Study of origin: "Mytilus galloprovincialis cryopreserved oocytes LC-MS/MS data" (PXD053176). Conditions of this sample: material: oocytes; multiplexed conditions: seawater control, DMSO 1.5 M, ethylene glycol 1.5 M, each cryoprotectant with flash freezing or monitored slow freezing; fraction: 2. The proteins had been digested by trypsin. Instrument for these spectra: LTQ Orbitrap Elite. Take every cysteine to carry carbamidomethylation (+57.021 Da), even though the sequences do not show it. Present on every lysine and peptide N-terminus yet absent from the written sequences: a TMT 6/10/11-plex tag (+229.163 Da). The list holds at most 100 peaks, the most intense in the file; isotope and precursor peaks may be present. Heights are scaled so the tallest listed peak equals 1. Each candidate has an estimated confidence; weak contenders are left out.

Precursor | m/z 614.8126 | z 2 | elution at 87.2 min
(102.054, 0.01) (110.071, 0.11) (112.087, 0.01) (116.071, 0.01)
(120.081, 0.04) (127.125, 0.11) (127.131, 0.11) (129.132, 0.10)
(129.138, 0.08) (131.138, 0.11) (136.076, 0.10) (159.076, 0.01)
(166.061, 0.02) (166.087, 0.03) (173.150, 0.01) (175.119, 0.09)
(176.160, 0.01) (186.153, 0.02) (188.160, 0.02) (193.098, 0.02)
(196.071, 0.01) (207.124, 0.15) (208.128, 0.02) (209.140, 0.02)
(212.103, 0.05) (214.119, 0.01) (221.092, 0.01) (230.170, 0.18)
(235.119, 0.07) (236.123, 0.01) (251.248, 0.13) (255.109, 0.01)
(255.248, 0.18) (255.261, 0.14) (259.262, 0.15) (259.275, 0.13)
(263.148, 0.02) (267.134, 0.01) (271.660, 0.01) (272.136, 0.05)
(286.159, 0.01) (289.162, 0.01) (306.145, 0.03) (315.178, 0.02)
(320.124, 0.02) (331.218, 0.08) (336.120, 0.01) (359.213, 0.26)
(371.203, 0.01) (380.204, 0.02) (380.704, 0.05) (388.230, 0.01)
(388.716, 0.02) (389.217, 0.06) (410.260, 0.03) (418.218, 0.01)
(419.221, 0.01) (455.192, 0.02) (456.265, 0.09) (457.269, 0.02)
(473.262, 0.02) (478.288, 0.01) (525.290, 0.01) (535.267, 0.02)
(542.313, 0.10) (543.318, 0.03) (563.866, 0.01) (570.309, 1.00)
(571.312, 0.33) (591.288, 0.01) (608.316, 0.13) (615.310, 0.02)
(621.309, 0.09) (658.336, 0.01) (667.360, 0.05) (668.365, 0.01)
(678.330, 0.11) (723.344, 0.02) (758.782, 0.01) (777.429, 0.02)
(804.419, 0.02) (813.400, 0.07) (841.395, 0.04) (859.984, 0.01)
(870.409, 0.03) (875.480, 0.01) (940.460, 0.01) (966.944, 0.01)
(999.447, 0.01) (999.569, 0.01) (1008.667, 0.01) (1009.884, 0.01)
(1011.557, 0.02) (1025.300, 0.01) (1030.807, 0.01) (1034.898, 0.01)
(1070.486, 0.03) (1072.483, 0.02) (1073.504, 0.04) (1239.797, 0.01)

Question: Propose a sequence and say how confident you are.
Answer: EFDGYVNR (confidence 99%)

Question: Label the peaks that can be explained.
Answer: immonium E at 102.054; immonium R-NH3 at 112.087; immonium F at 120.081; reporter ion at 127.125; reporter ion at 127.131; reporter ion at 129.132; reporter ion at 129.138; reporter ion at 131.138; immonium Y at 136.076; y1 at 175.119; tag ion at 230.170; y2-NH3 at 272.136; y2 at 289.162; internal-FDG at 320.124; a1 at 331.218; internal-DGY at 336.120; b1 at 359.213; y3-NH3 at 371.203; y3 at 388.230; a2 at 478.288; y5-NH3 at 591.288; y5 at 608.316; b3 at 621.309; b4 at 678.330; y6 at 723.344; a5 at 813.400; b5 at 841.395; y7 at 870.409; b6 at 940.460

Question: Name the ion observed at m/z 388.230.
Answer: m/z 388.230: y3, the last 3 residues (VNR), charge 1+.